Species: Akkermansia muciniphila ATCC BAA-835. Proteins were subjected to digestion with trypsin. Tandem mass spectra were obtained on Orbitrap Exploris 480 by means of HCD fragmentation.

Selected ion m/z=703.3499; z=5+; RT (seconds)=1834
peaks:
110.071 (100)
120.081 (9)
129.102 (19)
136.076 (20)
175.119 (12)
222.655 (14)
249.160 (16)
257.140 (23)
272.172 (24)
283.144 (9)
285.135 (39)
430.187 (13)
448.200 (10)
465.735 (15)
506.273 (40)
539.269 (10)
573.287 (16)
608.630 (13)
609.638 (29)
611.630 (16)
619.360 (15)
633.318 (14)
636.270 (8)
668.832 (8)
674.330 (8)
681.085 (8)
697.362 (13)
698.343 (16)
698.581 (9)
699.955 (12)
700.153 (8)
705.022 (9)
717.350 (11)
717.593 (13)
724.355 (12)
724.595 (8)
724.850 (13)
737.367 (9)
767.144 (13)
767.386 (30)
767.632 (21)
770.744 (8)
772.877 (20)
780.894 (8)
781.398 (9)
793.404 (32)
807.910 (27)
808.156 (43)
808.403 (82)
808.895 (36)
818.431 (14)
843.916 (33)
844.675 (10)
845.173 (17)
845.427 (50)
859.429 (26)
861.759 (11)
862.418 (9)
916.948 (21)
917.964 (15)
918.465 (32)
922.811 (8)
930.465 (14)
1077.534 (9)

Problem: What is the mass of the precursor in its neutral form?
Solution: Subtract 1.00728 from the m/z and multiply the result by 5: 3511.713 Da.

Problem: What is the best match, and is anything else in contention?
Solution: HFYPYQVNRELLEHAASGHSVFHC[Propionamide]LPAYR
Match confidence: 0.90

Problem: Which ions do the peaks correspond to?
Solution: 110.071 imm H, 120.081 imm F, 136.076 imm Y, 175.119 y1, 257.140 a2, 285.135 b2, 430.187 b3-18, 448.200 b3, 465.735 y7^2, 506.273 y4, 539.269 y8^2, 608.630 y16^3, 609.638 b14^3, 619.360 y5, 633.318 b15^3, 705.022 b18^3, 724.355 b11^2, 724.850 b11^2 iso1, 772.877 y13^2, 780.894 b12^2, 781.398 b12^2 iso1, 793.404 y6, 808.403 y14^2, 843.916 y15^2, 845.427 b13^2, 861.759 b22^3, 930.465 y7, 1077.534 y8

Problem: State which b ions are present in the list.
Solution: b2, b3, b11, b12, b13, b14, b15, b18 and b22.